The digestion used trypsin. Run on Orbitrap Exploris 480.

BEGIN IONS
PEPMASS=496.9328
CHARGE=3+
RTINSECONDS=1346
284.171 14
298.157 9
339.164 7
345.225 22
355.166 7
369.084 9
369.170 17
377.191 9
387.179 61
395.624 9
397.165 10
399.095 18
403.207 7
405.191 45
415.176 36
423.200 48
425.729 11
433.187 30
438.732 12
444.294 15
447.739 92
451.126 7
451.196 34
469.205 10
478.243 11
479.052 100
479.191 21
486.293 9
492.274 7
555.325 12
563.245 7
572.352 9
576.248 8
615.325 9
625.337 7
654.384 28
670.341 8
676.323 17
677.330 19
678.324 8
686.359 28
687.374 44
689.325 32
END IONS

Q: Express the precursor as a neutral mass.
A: 1487.777 Da, where the mass equals 3 times (m/z − 1.00728).

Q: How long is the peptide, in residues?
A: 13 residues.

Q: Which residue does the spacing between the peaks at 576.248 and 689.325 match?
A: Spacing 113.077 -> leucine or isoleucine (L/I), residue mass 113.084.

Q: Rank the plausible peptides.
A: M[Oxidation]NKGELIDQVAVR (prob. 99%)

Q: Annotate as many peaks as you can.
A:
| m/z | ion |
|---|---|
| 345.225 | y3 |
| 444.294 | y4 |
| 555.325 | y5-NH3 |
| 572.352 | y5 |
| 576.248 | b5 |
| 670.341 | y6-NH3 |
| 687.374 | y6 |
| 689.325 | b6 |

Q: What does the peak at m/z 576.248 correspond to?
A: m/z 576.248 represents b5, namely the first 5 residues (MNKGE), charge 1+.

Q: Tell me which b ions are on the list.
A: b5 and b6.

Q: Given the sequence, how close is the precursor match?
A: Expected m/z 496.9328; deviation 0.0 ppm.

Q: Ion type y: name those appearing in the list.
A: y3, y4, y5 and y6.